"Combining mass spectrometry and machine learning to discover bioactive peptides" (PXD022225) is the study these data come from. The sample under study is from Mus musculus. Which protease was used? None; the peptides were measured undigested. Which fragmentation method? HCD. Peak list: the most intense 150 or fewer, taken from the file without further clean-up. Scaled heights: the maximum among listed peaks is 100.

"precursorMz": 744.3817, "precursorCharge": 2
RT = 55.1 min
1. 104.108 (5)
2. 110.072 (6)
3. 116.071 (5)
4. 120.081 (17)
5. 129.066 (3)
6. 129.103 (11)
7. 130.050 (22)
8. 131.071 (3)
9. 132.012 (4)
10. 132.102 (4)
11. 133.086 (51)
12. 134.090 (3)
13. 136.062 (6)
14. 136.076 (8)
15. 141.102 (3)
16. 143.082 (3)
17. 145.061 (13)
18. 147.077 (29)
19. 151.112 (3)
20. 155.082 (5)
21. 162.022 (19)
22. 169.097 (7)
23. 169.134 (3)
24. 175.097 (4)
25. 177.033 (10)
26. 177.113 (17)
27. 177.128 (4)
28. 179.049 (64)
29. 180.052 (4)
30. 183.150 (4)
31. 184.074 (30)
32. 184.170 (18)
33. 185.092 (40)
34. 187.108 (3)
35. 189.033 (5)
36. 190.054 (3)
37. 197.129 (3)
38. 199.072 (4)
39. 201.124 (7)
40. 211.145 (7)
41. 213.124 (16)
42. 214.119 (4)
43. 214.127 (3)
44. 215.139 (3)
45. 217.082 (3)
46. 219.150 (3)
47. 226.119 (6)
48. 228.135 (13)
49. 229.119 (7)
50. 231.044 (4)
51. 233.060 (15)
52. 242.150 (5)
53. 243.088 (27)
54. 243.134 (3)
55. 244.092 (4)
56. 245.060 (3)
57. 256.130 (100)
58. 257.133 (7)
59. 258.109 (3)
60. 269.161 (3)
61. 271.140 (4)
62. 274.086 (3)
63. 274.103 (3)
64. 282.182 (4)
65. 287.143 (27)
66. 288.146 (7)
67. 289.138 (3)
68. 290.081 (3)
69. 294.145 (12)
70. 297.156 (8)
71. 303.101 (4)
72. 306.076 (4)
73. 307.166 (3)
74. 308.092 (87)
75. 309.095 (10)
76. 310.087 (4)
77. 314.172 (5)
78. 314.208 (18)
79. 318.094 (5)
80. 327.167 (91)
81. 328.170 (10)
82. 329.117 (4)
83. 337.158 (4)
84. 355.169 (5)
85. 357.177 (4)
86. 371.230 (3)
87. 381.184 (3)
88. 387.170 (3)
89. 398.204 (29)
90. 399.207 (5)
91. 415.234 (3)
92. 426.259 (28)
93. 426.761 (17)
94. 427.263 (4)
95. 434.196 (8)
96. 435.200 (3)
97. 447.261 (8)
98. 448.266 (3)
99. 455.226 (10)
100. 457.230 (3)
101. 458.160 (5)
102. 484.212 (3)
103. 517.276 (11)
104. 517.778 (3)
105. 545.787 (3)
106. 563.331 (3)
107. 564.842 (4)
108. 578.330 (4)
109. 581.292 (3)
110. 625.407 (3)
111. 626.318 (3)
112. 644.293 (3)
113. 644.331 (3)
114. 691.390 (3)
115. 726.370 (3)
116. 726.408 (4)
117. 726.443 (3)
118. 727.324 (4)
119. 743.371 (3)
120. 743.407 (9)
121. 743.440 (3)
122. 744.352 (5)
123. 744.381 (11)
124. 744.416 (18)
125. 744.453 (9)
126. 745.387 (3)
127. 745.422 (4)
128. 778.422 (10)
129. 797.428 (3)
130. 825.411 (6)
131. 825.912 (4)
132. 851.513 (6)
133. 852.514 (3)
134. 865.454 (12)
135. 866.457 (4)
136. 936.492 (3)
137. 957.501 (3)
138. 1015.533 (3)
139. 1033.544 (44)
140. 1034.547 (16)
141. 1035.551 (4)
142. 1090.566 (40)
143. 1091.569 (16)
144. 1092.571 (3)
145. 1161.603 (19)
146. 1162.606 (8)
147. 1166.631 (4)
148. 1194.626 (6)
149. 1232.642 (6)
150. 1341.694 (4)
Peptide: [+42.0106]-AAAAAGPASSQRLFQ (prob. 0.99)
Calculated monoisotopic mass: 1486.7528 Da; Error: -2.7 ppm; Explained intensity: 44%; Backbone bonds with an ion: 12 of 14; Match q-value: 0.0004; Measured neutral mass: 1486.749 Da; Order not shown by the fragments: A1-A2, R12-L13
Assigned peaks: y_1 at 147.077; y_2 at 294.145; y_4 at 563.331; y_5 at 691.390; y_6 at 778.422; y_7 at 865.454; y_8 at 936.492; y_9 at 1033.544; y_9^2 at 517.276; y_10 at 1090.566; y_10^2 at 545.787; y_11 at 1161.603; y_12 at 1232.642; b_2 at 185.092; b_3 at 256.130; b_4 at 327.167; b_5 at 398.204; b_6 at 455.226; b_13 at 1194.626; b_14 at 1341.694; y_1-H2O at 129.066; y_1-NH3 at 130.050; y_9-H2O at 1015.533; a_3 at 228.135; a_13 at 1166.631; precursor^2 at 744.381; internal PA-CO at 141.102; internal AA at 143.082; internal GP at 155.082; internal PA at 169.097; internal AAA at 214.119; internal AGP at 226.119; internal AAAG at 271.140; internal AAGP at 297.156; F immonium at 120.081; b_3+i at 257.133; b_4+i at 328.170; b_5+i at 399.207; y_9^2+i at 517.778; y_7+i at 866.457; y_9+i at 1034.547; y_9+2i at 1035.551; y_10+i at 1091.569; y_10+2i at 1092.571; y_11+i at 1162.606